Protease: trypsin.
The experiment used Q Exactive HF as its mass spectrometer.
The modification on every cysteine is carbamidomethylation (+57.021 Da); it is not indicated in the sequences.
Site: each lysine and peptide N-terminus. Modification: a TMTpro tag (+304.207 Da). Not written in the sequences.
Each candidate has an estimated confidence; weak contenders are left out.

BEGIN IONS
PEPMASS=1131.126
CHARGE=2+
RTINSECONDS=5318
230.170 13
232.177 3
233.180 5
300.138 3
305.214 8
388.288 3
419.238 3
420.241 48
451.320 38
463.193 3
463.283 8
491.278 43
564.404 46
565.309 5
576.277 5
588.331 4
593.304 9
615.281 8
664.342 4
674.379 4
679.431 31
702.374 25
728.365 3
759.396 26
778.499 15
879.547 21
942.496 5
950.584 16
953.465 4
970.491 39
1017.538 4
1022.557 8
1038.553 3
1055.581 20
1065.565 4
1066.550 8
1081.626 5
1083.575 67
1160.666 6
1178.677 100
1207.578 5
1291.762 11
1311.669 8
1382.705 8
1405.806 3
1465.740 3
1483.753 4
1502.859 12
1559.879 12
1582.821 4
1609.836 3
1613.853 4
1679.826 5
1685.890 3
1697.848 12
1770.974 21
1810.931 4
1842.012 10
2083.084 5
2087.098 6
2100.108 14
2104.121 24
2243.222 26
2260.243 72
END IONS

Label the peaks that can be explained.
int. PMA at 300.14 | tag ion at 305.21 | b1 at 420.24 | y1 at 451.32 | a2 at 463.28 | b2 at 491.28 | y2 at 564.40 | b3 at 588.33 | int. PNGPNL at 593.30 | int. PMATVD at 615.28 | a4 at 674.38 | y3 at 679.43 | b4 at 702.37 | b5 at 759.40 | y4 at 778.50 | y5 at 879.55 | a7 at 942.50 | y6 at 950.58 | b7-NH3 at 953.47 | b7 at 970.49 | a8 at 1055.58 | b8-H2O at 1065.57 | b8-NH3 at 1066.55 | y7 at 1081.63 | b8 at 1083.58 | y8-H2O at 1160.67 | y8 at 1178.68 | y9 at 1291.76 | b10 at 1311.67 | b11 at 1382.71 | y10 at 1405.81 | b12-H2O at 1465.74 | b12 at 1483.75 | y11 at 1502.86 | y12 at 1559.88 | b13 at 1582.82 | b14-H2O at 1679.83 | b14 at 1697.85 | y14 at 1770.97 | b15 at 1810.93 | y15 at 1842.01

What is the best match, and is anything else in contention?
- DAPNGPNLPMATVDIK [confident]